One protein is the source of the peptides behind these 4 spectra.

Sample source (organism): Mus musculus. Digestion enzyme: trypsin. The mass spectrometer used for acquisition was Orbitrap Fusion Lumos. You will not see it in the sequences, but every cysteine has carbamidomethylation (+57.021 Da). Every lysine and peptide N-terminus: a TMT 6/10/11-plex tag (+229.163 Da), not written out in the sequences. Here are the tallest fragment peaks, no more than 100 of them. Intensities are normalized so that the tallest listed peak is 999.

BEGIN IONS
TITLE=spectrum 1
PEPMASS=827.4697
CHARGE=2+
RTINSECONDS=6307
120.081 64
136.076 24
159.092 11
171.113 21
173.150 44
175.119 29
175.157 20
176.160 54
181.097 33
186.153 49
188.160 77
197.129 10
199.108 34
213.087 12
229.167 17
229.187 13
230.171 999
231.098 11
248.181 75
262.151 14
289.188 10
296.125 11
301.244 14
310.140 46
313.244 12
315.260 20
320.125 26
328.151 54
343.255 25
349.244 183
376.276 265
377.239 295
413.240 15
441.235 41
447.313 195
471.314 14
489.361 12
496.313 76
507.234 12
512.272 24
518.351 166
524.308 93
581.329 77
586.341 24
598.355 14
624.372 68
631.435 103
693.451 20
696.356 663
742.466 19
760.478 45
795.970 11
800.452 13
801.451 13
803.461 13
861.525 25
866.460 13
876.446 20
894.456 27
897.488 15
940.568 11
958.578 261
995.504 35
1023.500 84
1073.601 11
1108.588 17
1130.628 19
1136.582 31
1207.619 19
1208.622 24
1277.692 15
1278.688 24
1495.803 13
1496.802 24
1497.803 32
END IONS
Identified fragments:
- y1+, 376.276
- y2+, 447.313
- y3+, 518.351
- y4+, 631.435
- y5+, 760.478
- y6+, 861.525
- y7+, 958.578
- y8+, 1073.601
- y9+, 1130.628
- y10+, 1277.692
- b1+, 377.239
- b2+, 524.308
- b3+, 581.329
- b4+, 696.356
- b6+, 894.456
- b7+, 1023.500
- b8+, 1136.582
- b9+, 1207.619
- y5-H2O+, 742.466
- y7-H2O+, 940.568
- b6-H2O+, 876.446
- a1+, 349.244
- a2+, 496.313
- a6+, 866.460
- a7+, 995.504
- a8+, 1108.588
- internal-PT-CO, 171.113
- internal-PT-H2O, 181.097
- internal-PT, 199.108
- internal-DP, 213.087
- internal-TE, 231.098
- internal-PTE-H2O, 310.140
- internal-FGD, 320.125
- internal-PTE, 328.151
- internal-PTEL, 441.235
- internal-PTELA, 512.272
- imm. F, 120.081
- whole tag, 230.171
- b9+ iso1, 1208.622
Sequence: FFGDPTELAAK [high]

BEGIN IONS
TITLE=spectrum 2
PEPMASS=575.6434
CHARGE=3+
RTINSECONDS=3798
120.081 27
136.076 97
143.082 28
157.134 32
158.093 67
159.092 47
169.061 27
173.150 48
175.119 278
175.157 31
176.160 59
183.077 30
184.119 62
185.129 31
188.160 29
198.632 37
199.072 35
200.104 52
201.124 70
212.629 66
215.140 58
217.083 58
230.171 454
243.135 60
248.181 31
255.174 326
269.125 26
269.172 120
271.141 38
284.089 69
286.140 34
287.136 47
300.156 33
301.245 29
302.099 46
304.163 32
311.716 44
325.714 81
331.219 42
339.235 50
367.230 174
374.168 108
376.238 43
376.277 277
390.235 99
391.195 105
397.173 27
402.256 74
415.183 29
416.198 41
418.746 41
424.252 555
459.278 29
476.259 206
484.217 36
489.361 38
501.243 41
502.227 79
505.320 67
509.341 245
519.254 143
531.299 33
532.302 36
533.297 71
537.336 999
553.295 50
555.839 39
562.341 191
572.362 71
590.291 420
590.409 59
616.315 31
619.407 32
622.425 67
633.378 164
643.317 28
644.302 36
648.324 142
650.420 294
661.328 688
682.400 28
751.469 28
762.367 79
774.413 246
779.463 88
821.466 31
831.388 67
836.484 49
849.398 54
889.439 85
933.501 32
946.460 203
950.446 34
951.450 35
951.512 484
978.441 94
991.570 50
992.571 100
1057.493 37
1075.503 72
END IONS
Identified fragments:
- y1+, 175.119
- y2+, 304.163
- y3+, 391.195
- y4+, 519.254
- y5+, 590.291
- y6+, 661.328
- y7+, 774.413
- y8+, 889.439
- y9+, 946.460
- y10+, 1075.503
- b1+, 367.230
- b1++, 184.119
- b2+, 424.252
- b2++, 212.629
- b3+, 537.336
- b3++, 269.172
- b4+, 650.420
- b4++, 325.714
- b5+, 779.463
- b5++, 390.235
- b6+, 836.484
- b6++, 418.746
- b7+, 951.512
- b7++, 476.259
- y1-NH3+, 158.093
- y2-NH3+, 287.136
- y3-NH3+, 374.168
- y4-H2O+, 501.243
- y4-NH3+, 502.227
- y6-H2O+, 643.317
- y6-NH3+, 644.302
- y10-H2O+, 1057.493
- b7-H2O+, 933.501
- a1+, 339.235
- a3+, 509.341
- a4+, 622.425
- a5+, 751.469
- internal-AA, 143.082
- internal-IA-CO, 157.134
- internal-IA, 185.129
- internal-SE-H2O, 199.072
- internal-AQ, 200.104
- internal-LE-CO, 215.140
- internal-SE, 217.083
- internal-LE, 243.135
- internal-AAQ, 271.141
- internal-EGD-H2O, 284.089
- internal-GDI, 286.140
- internal-LEG, 300.156
- internal-EGD, 302.099
- internal-LEGD, 415.183
- whole tag, 230.171
Sequence: HGLLEGDIAAQSER [high]
Looks chimeric with: TAMDNSEIAGEK, charge 3, m/z 575.30; its peaks: y1+ 376.277, b2+ 402.256, y2+ 505.320, b3+ 533.297, y3+ 562.341, y4+ 633.378, b4+ 648.324, b5+ 762.367, b6+ 849.398, b7+ 978.441

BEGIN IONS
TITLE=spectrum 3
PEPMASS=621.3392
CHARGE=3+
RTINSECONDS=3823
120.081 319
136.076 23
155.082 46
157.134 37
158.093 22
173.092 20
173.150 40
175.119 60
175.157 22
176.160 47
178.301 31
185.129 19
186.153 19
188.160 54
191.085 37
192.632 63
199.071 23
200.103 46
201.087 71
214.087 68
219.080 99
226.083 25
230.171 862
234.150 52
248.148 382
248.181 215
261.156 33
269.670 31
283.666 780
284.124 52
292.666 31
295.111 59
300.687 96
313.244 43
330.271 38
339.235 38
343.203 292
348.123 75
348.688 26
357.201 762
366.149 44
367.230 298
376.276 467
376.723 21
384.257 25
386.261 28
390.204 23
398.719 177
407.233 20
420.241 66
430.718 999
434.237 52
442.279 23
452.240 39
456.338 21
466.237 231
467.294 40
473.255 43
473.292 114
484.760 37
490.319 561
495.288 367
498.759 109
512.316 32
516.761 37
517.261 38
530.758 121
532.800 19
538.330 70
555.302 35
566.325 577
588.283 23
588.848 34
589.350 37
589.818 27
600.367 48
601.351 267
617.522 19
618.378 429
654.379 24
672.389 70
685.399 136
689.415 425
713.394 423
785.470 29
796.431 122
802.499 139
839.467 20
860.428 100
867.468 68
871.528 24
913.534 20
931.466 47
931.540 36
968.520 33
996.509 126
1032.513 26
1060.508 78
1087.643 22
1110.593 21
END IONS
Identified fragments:
- y1+, 376.276
- y2+, 490.319
- y3+, 618.378
- y4+, 689.415
- y5+, 802.499
- y6+, 931.540
- b1+, 367.230
- b2+, 495.288
- b2++, 248.148
- b3+, 566.325
- b3++, 283.666
- b4+, 713.394
- b4++, 357.201
- b5+, 860.428
- b5++, 430.718
- b6+, 931.466
- b6++, 466.237
- b7+, 1060.508
- b7++, 530.758
- y2-NH3+, 473.292
- y3-H2O+, 600.367
- y3-NH3+, 601.351
- y4-NH3+, 672.389
- y5-NH3+, 785.470
- y6-H2O+, 913.534
- b4-NH3++, 348.688
- b5-CH4SO+, 796.431
- b6-CH4SO+, 867.468
- b7-CH4SO+, 996.509
- a1+, 339.235
- a2+, 467.294
- a3+, 538.330
- a4+, 685.399
- a7+, 1032.513
- internal-LA-CO, 157.134
- internal-AE-CO, 173.092
- internal-LA, 185.129
- internal-M[+15.9949]A-CO, 191.085
- internal-QA, 200.103
- internal-AE, 201.087
- internal-M[+15.9949]A, 219.080
- internal-FM[+15.9949], 295.111
- internal-M[+15.9949]AE, 348.123
- internal-AFM[+15.9949], 366.149
- imm. F, 120.081
- whole tag, 230.171
Sequence: HQAFM[+15.9949]AELAQNK [high]

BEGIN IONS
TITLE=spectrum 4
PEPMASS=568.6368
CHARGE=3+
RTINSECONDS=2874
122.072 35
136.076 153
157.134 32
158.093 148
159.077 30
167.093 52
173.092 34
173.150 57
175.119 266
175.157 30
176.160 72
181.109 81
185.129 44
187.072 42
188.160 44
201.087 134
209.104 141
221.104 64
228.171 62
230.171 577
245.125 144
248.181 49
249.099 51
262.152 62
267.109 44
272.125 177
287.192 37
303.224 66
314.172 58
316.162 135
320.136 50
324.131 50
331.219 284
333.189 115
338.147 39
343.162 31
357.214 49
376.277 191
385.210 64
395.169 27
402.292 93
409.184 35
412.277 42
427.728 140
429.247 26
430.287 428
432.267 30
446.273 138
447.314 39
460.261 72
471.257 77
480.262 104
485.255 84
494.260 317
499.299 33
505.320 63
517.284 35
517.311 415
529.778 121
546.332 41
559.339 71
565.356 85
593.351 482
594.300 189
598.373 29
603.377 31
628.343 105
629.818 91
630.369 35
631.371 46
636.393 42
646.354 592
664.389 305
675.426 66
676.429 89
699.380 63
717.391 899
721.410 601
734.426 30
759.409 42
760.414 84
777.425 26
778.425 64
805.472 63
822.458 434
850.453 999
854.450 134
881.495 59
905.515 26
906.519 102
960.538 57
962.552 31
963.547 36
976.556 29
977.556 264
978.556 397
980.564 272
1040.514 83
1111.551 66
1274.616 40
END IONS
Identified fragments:
- y1+, 175.119
- y2+, 262.152
- y3+, 333.189
- y4+, 446.273
- y5+, 517.311
- y6+, 646.354
- y7+, 717.391
- y8+, 854.450
- y8++, 427.728
- y10+, 1040.514
- y11+, 1111.551
- y12+, 1274.616
- b1+, 331.219
- b2+, 430.287
- b3+, 593.351
- b4+, 664.389
- b5+, 721.410
- b6+, 850.453
- b7++, 494.260
- b8++, 529.778
- b9++, 594.300
- b10++, 629.818
- y1-NH3+, 158.093
- y2-NH3+, 245.125
- y3-NH3+, 316.162
- y4-NH3+, 429.247
- y5-H2O+, 499.299
- y6-H2O+, 628.343
- y7-H2O+, 699.380
- b2-H2O+, 412.277
- b7-H2O++, 485.255
- a1+, 303.224
- a2+, 402.292
- a3+, 565.356
- a4+, 636.393
- a6+, 822.458
- internal-AI-CO, 157.134
- internal-AS, 159.077
- internal-AE-CO, 173.092
- internal-HA-CO, 181.109
- internal-AI, 185.129
- internal-GE, 187.072
- internal-AE, 201.087
- internal-HA, 209.104
- internal-EH-H2O, 249.099
- internal-EH, 267.109
- internal-AEA, 272.125
- internal-EAI, 314.172
- internal-EHA-H2O, 320.136
- internal-GEH, 324.131
- internal-EHA, 338.147
- internal-AEAI, 385.210
- internal-AGEH, 395.169
- internal-HAEA, 409.184
- imm. Y, 136.076
- whole tag, 230.171
Sequence: TVYAGEHAEAIASR [high]

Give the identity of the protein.
Spectrin beta chain (Sptbn4, Q8VIE5).